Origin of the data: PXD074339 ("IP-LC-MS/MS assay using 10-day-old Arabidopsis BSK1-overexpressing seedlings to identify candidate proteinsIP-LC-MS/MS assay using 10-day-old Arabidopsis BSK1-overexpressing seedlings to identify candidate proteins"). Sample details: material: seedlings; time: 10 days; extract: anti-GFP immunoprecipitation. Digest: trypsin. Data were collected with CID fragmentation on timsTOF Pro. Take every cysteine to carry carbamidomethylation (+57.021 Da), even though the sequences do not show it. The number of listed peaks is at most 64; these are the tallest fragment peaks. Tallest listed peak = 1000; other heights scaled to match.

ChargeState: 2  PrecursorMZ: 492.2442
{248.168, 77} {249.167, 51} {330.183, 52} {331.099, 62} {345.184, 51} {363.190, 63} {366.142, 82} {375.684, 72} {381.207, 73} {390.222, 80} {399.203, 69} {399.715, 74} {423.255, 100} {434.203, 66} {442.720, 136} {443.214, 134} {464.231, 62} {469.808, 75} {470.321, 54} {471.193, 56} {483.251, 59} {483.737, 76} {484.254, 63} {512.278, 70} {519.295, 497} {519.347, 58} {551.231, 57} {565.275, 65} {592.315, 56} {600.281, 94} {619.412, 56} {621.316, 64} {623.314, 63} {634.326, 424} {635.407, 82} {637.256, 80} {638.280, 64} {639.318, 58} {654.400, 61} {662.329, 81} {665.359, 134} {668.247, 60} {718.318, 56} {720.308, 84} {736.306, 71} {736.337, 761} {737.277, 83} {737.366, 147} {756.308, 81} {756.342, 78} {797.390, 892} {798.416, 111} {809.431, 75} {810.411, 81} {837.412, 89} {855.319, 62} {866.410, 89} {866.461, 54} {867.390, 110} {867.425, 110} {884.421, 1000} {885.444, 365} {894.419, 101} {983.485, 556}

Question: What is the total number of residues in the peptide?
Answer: The peptide has 8 residues.

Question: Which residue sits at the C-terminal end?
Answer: Lysine, written K.

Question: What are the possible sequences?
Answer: VSYDRDTK (firm, 99%)

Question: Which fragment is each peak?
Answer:
884.421: y7
797.390: y6
736.337: b6
983.485: precursor
519.295: y4
634.326: y5
442.720: y7++
867.390: y7-NH3
866.410: y7-H2O
483.737: precursor-NH3++
434.203: y7-NH3++
363.190: y3
718.318: b6-H2O
345.184: y3-H2O

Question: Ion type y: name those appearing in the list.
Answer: y3, y4, y5, y6 and y7.

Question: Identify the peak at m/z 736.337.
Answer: You are looking at b6 at m/z 736.337, which corresponds to the first 6 residues (VSYDRD), charge 1+.

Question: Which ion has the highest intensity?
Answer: The peak at m/z 884.421 is the ion y7, which here means the last 7 residues (SYDRDTK), charge 1+.

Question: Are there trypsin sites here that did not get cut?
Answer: 1 (after R5).